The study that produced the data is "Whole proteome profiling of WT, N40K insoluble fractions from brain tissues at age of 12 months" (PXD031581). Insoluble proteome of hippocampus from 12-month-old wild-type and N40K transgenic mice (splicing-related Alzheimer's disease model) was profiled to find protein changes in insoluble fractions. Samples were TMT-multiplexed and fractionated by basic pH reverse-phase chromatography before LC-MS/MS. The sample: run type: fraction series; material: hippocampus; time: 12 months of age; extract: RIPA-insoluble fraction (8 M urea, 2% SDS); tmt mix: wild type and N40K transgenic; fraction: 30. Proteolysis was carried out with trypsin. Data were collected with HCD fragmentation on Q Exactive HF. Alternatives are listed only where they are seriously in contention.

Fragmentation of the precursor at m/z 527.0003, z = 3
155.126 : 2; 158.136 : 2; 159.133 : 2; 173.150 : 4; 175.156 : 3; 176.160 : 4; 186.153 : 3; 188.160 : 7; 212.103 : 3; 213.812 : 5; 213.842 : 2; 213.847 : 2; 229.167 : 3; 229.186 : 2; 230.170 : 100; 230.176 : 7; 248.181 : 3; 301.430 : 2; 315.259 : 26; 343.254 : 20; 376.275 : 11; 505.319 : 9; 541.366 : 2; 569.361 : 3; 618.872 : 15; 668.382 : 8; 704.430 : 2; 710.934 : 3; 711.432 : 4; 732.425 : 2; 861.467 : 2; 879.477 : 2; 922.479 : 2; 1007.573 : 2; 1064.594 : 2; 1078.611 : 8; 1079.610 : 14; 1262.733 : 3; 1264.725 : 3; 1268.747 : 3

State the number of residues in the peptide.
It has 7 residues.

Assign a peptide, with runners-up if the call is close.
(+229.16)-LPNK(+229.16)YEK(+229.16)
Est. probability: 0.99

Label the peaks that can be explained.
230.170 [cleaved tag] | 315.259 [a1] | 343.254 [b1] | 376.275 [y1] | 505.319 [y2] | 569.361 [int. PNK(+229.16)] | 618.872 [y6^2] | 668.382 [y3] | 732.425 [int. PNK(+229.16)Y] | 861.467 [int. PNK(+229.16)YE]

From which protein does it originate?
Rap guanine nucleotide exchange factor 2 (Rapgef2, Q8CHG7), residues 829 to 835.